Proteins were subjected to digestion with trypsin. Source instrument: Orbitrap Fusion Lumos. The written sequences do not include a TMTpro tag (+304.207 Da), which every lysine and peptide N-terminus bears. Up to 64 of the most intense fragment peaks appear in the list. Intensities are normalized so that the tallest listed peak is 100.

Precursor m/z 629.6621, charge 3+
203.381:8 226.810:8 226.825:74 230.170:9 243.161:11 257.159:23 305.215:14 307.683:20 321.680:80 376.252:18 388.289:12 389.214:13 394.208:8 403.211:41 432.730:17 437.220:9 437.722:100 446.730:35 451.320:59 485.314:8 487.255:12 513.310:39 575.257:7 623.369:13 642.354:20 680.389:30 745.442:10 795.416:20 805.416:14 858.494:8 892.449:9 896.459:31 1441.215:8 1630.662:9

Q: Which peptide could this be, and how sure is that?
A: {"AHEYSVTDGGDK": "99%"}

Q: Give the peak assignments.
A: {"257.159": "b2++", "305.215": "intact tag", "321.680": "b3++", "376.252": "b1", "394.208": "b4-H2O++", "403.211": "b4++", "437.722": "b5-H2O++", "446.730": "b5++", "451.320": "y1", "485.314": "a2", "487.255": "b6-H2O++", "513.310": "b2", "623.369": "y3", "642.354": "b3", "680.389": "y4", "795.416": "y5", "805.416": "b4", "892.449": "b5", "896.459": "y6"}